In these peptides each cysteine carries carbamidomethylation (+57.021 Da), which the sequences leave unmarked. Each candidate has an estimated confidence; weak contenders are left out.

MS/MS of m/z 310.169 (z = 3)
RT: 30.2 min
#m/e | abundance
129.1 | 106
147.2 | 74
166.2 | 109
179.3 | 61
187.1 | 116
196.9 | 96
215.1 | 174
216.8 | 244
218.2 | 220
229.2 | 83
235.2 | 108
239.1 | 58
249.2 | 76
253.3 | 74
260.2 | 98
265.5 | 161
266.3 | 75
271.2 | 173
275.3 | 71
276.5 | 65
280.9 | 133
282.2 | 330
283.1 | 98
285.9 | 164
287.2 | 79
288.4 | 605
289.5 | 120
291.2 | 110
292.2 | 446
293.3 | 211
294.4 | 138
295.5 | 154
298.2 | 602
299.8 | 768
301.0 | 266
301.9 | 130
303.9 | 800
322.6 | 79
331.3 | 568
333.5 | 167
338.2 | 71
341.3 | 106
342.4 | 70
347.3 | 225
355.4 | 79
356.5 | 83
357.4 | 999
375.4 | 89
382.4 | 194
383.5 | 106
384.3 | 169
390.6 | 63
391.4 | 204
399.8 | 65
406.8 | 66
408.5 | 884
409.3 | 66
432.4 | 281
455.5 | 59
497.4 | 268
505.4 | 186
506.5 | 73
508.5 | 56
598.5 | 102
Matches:
1. DHMITLAK (98%)
Mods: none
Molecular formula: C40H69N11O12S
Intensity explained: 21%
Cleavages seen: 6 of 7
Observed mass: 927.485 Da
Order taken from the database: D1-H2
Labelled peaks:
y1	147.2
y3^2	166.2
y4^2	216.8
y2	218.2
b4^2	249.2
b2	253.3
b5^2	299.8
y3	331.3
b6^2	356.5
b3	384.3
y4	432.4

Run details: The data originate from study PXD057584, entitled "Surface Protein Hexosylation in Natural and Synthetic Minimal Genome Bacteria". Organisms in this study: Mycoplasmoides genitalium G37 and Mycoplasma mycoides subsp. capri str. GM12. Sample details: strain: JCVI-Syn3A; material: membrane-enriched cell fraction; genotype: synthetic minimal genome; medium: SP4 medium with 3 mg/mL maltose; time: stationary phase; extract: trypsin/Lys-C digest, C18 cleanup. The digest was prepared with trypsin. Spectra from LTQ Orbitrap Velos Pro. Fragment masses are of low resolution, good to about 0.5 m/z.